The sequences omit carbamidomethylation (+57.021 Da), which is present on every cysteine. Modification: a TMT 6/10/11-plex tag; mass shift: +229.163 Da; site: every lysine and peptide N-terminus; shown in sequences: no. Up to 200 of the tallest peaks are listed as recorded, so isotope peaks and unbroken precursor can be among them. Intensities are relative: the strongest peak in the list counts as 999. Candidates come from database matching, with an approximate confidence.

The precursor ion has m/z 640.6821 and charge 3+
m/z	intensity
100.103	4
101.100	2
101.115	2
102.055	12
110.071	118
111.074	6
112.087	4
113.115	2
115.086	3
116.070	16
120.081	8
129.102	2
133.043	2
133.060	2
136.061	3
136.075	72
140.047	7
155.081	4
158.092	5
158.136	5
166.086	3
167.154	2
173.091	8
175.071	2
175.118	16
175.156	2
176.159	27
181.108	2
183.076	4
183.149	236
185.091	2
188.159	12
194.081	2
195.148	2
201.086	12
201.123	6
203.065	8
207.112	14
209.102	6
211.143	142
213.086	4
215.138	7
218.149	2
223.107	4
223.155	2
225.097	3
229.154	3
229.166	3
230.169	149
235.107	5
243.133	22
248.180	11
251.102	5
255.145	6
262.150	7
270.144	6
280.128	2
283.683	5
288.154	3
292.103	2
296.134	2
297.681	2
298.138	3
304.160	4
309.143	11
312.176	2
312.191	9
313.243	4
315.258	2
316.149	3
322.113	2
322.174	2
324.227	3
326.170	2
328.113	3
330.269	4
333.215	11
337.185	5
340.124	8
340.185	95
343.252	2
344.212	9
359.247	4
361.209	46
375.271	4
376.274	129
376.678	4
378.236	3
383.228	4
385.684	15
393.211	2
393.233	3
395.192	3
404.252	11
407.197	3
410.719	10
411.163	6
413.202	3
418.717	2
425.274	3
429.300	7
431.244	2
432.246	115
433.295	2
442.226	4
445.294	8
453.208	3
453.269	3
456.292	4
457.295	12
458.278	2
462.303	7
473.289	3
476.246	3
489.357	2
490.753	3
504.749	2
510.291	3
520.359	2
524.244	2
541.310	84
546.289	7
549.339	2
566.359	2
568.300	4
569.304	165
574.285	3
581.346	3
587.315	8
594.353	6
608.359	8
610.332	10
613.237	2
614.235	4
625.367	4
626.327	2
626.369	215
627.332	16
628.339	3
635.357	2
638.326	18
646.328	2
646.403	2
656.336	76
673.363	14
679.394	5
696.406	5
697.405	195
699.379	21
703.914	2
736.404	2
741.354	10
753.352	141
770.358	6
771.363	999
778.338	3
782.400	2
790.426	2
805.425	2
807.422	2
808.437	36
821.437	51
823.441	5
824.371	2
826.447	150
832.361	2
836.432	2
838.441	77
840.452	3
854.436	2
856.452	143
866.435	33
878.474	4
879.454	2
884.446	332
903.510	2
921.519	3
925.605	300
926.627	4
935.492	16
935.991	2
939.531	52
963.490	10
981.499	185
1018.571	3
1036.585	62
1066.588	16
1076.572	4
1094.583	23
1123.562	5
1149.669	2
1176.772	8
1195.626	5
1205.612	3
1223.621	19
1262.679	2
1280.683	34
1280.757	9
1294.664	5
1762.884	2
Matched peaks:
m/z 102.055: imm E
m/z 110.071: imm H
m/z 111.074: imm H isotope
m/z 136.075: imm Y
m/z 173.091: int. EA-CO
m/z 175.071: int. SD-CO
m/z 181.108: int. AH-CO
m/z 183.076: int. EA-H2O
m/z 183.149: int. LP-CO
m/z 201.086: int. EA
m/z 203.065: int. SD
m/z 207.112: int. AY-CO
m/z 209.102: int. AH
m/z 211.143: int. LP
m/z 215.138: int. LE-CO
m/z 223.107: int. YS-CO
m/z 223.155: y2-H2O++
m/z 225.097: int. HS
m/z 230.169: tag ion
m/z 235.107: int. AY
m/z 243.133: int. LE
m/z 251.102: int. YS
m/z 296.134: int. AHS
m/z 298.138: int. SDL-H2O
m/z 316.149: int. SDL
m/z 322.113: int. HSD-H2O
m/z 322.174: int. PLE-H2O
m/z 324.227: int. LPL
m/z 326.170: int. DLP
m/z 333.215: a1
m/z 340.124: int. HSD
m/z 340.185: int. PLE
m/z 359.247: y1-NH3
m/z 361.209: b1
m/z 376.274: y1
m/z 404.252: a2
m/z 411.163: int. AHSD
m/z 413.202: int. SDLP
m/z 432.246: b2
m/z 445.294: y2-H2O
m/z 453.208: int. HSDL
m/z 453.269: int. LPLE
m/z 541.310: a3
m/z 569.304: b3
m/z 574.285: int. PLEAY
m/z 608.359: y3-H2O
m/z 626.369: y3
m/z 628.339: a4
m/z 638.326: b4-H2O
m/z 656.336: b4
m/z 679.394: y4-H2O
m/z 697.405: y4
m/z 753.352: b5-H2O
m/z 771.363: b5
m/z 808.437: y5-H2O
m/z 826.447: y5
m/z 856.452: a6
m/z 866.435: b6-H2O
m/z 884.446: b6
m/z 921.519: y6-H2O
m/z 939.531: y6
m/z 963.490: b7-H2O
m/z 981.499: b7
m/z 1018.571: y7-H2O
m/z 1036.585: y7
m/z 1066.588: a8
m/z 1076.572: b8-H2O
m/z 1094.583: b8
m/z 1149.669: y8
m/z 1195.626: a9
m/z 1205.612: b9-H2O
m/z 1223.621: b9
m/z 1294.664: b10
Proposed sequence: MAHSDLPLEAYSK
Posterior probability: 99%
Modifications: only the fixed ones
Molecular formula: C80[13C]8H140N18[15N]2O25S
Calculated mass: 1919.0228 Da
Error: +0.9 ppm
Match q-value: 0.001
Taxon: Nematostella vectensis
Measured neutral mass: 1919.024 Da

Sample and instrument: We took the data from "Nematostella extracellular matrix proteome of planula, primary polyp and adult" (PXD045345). The biological source of the sample is Nematostella vectensis. Enzymatic digestion was performed using trypsin. The data come from Q Exactive.